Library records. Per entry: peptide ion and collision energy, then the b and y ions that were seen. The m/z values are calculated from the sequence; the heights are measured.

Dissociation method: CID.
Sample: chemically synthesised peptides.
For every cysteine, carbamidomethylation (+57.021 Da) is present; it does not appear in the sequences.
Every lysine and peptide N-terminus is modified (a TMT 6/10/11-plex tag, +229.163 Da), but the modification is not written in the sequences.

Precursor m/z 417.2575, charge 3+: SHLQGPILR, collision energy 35
175.119 4 y(1)
227.634 8 b(2) 2+
249.674 7 y(4) 2+
278.184 2 y(5) 2+
284.176 15 b(3) 2+
288.203 8 y(2)
317.202 2 b(1)
342.214 5 y(6) 2+
348.206 56 b(4) 2+
376.716 24 b(5) 2+
398.756 19 y(7) 2+
401.287 5 y(3)
425.243 1 b(6) 2+
454.261 91 b(2)
481.785 9 b(7) 2+
498.340 25 y(4)
538.327 5 b(8) 2+
555.361 100 y(5)
567.345 35 b(3)
683.420 32 y(6)
695.404 2 b(4)
752.425 3 b(5)
796.504 1 y(7)

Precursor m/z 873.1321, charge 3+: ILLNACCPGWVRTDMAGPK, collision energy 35
343.254 22 b(1)
376.276 24 y(1)
456.338 27 b(2)
473.328 17 y(2)
474.755 4 y(7) 2+
530.350 19 y(3)
552.805 4 y(8) 2+
569.422 18 b(3)
601.387 11 y(4)
602.339 12 y(9) 2+
683.465 19 b(4)
695.379 4 y(10) 2+
723.890 4 y(11) 2+
732.428 67 y(5)
754.502 13 b(5)
772.416 26 y(12) 2+
835.447 11 b(12) 2+
847.455 9 y(6)
852.432 43 y(13) 2+
885.971 1 b(13) 2+
914.533 13 b(6)
932.447 17 y(14) 2+
943.484 100 b(14) 2+
948.502 9 y(7)
967.965 26 y(15) 2+
1009.005 7 b(15) 2+
1024.987 54 y(16) 2+
1044.523 12 b(16) 2+
1073.034 13 b(17) 2+
1074.564 19 b(7)
1081.529 45 y(17) 2+
1104.603 4 y(8)
1121.560 7 b(18) 2+
1138.071 91 y(18) 2+
1203.672 6 y(9)
1228.638 6 b(9)
1389.751 2 y(10)
1414.717 4 b(10)
1446.772 2 y(11)
1513.786 2 b(11)
1543.825 7 y(12)

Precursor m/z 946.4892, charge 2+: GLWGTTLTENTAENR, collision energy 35
287.192 21 b(1)
289.162 12 y(2)
400.276 68 b(2)
417.191 21 y(7) 2+
418.204 12 y(3)
489.242 18 y(4)
524.257 15 y(9) 2+
586.355 85 b(3)
590.289 12 y(5)
643.377 38 b(4)
704.332 76 y(6)
744.424 50 b(5)
746.855 24 y(13) 2+
803.397 26 y(14) 2+
833.375 53 y(7)
845.472 47 b(6)
934.422 35 y(8)
958.556 32 b(7)
1047.506 56 y(9)
1059.604 29 b(8)
1148.554 62 y(10)
1188.646 47 b(9)
1249.602 24 y(11)
1302.689 21 b(10)
1306.623 100 y(12)
1403.737 9 b(11)
1474.774 38 b(12)
1492.703 71 y(13)
1603.817 32 b(13)
1605.787 12 y(14)
1717.859 35 b(14)